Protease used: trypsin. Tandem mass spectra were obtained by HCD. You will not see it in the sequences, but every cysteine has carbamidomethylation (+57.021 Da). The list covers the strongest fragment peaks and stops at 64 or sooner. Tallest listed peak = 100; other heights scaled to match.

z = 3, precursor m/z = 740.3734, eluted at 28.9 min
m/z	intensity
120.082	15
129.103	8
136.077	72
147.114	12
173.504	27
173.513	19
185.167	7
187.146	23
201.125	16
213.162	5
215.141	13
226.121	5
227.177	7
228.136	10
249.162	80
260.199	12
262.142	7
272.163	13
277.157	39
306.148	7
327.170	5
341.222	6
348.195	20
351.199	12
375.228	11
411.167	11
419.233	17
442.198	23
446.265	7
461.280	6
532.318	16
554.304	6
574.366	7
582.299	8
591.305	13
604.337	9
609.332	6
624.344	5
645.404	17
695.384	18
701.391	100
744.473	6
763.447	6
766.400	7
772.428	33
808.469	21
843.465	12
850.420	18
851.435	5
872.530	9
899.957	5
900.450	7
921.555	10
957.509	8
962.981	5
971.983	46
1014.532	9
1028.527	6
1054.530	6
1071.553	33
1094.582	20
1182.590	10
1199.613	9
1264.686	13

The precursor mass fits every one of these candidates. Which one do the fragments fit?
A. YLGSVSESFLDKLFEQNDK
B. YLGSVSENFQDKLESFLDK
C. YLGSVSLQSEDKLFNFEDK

Chosen: B (YLGSVSENFQDKLESFLDK). Matched b and y ions: 7 for A, 10 for B and 7 for C.

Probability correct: 0.99
Ions assigned: 120.082 is immonium F, 129.103 is y1-H2O+, 136.077 is immonium Y, 147.114 is y1+, 249.162 is a2+, 262.142 is y2+, 277.157 is b2+, 348.195 is internal-SFL, 375.228 is y3+, 609.332 is y5+, 850.420 is y14++, 899.957 is y15++, 962.981 is y17-H2O++, 971.983 is y17++, 1028.527 is y18++, 1094.582 is y9+